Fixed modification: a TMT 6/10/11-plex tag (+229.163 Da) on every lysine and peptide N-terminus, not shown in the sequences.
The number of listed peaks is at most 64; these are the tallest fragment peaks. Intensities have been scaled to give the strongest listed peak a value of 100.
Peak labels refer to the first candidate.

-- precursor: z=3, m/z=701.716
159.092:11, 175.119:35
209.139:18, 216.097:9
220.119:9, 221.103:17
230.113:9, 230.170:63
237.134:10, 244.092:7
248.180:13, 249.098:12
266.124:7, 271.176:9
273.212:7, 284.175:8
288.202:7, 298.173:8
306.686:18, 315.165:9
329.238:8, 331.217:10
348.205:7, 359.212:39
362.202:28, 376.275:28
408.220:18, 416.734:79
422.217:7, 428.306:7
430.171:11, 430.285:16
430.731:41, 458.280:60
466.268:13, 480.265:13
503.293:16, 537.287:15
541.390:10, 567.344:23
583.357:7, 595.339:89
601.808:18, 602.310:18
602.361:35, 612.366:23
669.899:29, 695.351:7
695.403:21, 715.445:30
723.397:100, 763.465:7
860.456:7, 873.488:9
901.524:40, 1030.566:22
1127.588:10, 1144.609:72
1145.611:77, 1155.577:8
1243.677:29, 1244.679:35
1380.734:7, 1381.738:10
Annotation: 175.119 -> y1, 288.202 -> y2, 602.361 -> y5, 715.445 -> y6, 901.524 -> y7, 1030.566 -> y8, 1144.609 -> y9, 1243.677 -> y10, 1380.734 -> y11, 359.212 -> b1, 458.280 -> b2, 595.339 -> b3, 298.173 -> b3++, 723.397 -> b4, 362.202 -> b4++, 860.456 -> b5, 430.731 -> b5++, 480.265 -> b6++, 537.287 -> b7++, 601.808 -> b8++, 271.176 -> y2-NH3, 1127.588 -> y9-NH3, 422.217 -> b5-NH3++, 331.217 -> a1, 430.285 -> a2, 567.344 -> a3, 695.403 -> a4, 209.139 -> internal-VH-CO, 216.097 -> internal-SQ, 237.134 -> internal-VH, 244.092 -> internal-NE, 266.124 -> internal-HQ, 315.165 -> internal-SQV, 430.171 -> internal-NEW, 159.092 -> imm W, 230.170 -> tag ion, 602.310 -> b8++ isotope, 1145.611 -> y9 isotope, 1244.679 -> y10 isotope, 1381.738 -> y11 isotope
Top hit: EVHQHVNEWISQVIR
P(correct): 0.99
Also possible: -
Elemental formula: C91[13C]4H148N27[15N]O26
Theoretical neutral mass: 2102.1224 Da
Cleavages seen: 12 of 14
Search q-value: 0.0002
Measured neutral mass: 2102.126 Da
Stretches of unproven order: S11-V13

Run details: Derived from Drosophila melanogaster. Sample details: run type: fraction series; strain: w1118; material: thorax (skeletal muscle), male; mixed conditions: age 1 week and 8 weeks; fraction: 1. Proteins were digested with trypsin. The instrument in this experiment was Orbitrap Fusion; ions were fragmented by HCD.